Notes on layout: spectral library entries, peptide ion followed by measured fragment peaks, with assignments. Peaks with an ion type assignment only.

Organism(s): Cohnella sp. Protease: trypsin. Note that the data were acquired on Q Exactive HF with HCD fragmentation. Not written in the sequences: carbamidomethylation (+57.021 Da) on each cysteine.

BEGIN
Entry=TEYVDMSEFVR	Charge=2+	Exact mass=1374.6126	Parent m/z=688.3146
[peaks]
Masse 102.055, Int. 17.3 "imm E";
Masse 120.081, Int. 57.8 "imm F";
Masse 136.076, Int. 77.5 "imm Y";
Masse 175.119, Int. 20.4 "y1";
Masse 203.103, Int. 66.3 "a2";
Masse 213.087, Int. 6.9 "b2-H2O";
Masse 231.097, Int. 100.0 "b2";
Masse 235.144, Int. 27.0 "int(YV-CO)";
Masse 263.138, Int. 8.8 "int(YV)";
Masse 378.167, Int. 11.9 "int(YVD)";
Masse 394.161, Int. 38.7 "b3";
Masse 550.299, Int. 10.9 "y4";
Masse 637.330, Int. 23.8 "y5";
Masse 768.371, Int. 31.7 "y6";
Masse 883.396, Int. 89.3 "y7";
Masse 982.467, Int. 53.4 "y8";
Masse 1145.524, Int. 53.7 "y9"
END
ID confidence: 99%